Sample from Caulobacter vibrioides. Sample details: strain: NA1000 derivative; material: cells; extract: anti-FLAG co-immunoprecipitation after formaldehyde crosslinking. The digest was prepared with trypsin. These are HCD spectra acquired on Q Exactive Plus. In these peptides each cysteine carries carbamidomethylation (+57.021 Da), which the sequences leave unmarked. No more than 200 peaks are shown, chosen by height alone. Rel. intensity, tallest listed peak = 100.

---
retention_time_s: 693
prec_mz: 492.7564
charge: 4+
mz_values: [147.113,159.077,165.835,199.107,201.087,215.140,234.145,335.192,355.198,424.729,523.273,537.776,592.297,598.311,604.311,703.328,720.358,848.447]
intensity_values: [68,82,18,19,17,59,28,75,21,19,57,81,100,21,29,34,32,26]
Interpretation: SAELHDKLPEKQAADTSK
Confidence in the match: 99%
Modified residues: none
Chemical formula: C83H138N24O31
Mass error: +0.3 ppm
Matched intensity: 81%
Bond coverage: 9 of 17
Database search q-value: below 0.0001
Protein: propionyl-CoA carboxylase (CCNA_02261, A0A0H3CA85)
Residues: 584-601
Organism: Caulobacter vibrioides
Observed mass: 1966.996 Da
Order not shown by the fragments: S1-A2, E3-L4, H5-L8, P9-E10, A13-D15
Peak annotations:
- y1, 147.113
- y2, 234.145
- y3, 335.192
- y6, 592.297
- y7, 720.358
- y8, 848.447
- y8++, 424.729
- y10++, 537.776
- y14+++, 523.273
- b2, 159.077
- y7-NH3, 703.328
- internal AE, 201.087
- internal PEK, 355.198